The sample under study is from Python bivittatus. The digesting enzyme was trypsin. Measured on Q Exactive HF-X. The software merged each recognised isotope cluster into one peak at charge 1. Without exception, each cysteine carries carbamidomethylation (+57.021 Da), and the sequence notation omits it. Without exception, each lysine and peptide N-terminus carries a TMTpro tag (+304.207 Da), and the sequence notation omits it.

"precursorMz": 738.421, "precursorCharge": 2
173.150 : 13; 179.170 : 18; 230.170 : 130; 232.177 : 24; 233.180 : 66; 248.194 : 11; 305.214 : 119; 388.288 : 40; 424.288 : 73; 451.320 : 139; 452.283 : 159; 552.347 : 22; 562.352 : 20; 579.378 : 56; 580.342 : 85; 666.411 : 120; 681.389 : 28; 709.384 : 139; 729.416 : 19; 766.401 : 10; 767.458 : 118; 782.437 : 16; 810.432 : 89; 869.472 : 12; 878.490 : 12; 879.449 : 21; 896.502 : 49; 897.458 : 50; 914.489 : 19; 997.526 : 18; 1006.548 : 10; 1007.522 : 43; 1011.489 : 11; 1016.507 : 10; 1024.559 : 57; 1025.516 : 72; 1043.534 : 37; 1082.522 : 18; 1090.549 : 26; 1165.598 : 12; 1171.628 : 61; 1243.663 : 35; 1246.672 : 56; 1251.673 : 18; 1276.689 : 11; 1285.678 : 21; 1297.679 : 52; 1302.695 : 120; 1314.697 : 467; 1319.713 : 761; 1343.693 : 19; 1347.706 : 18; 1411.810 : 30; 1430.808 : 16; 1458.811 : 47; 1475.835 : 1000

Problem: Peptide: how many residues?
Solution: Length: 7 residues.

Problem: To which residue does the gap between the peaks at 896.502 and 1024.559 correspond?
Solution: The gap is 128.057, which matches glutamine (Q), residue mass 128.059.

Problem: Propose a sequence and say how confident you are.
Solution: FQETSQK
ID confidence: confident, 99%

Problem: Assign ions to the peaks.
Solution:
mz,ion
451.32,y1
579.38,y2
666.41,y3
767.46,y4
896.50,y5
1024.56,y6
452.28,b1
580.34,b2
709.38,b3
810.43,b4
897.46,b5
1025.52,b6
878.49,y5-H2O
1006.55,y6-H2O
879.45,b5-H2O
424.29,a1
552.35,a2
681.39,a3
782.44,a4
869.47,a5
997.53,a6
729.42,parent-H2O^2
1475.84,parent
305.21,whole tag

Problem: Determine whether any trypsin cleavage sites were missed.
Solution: No site was missed.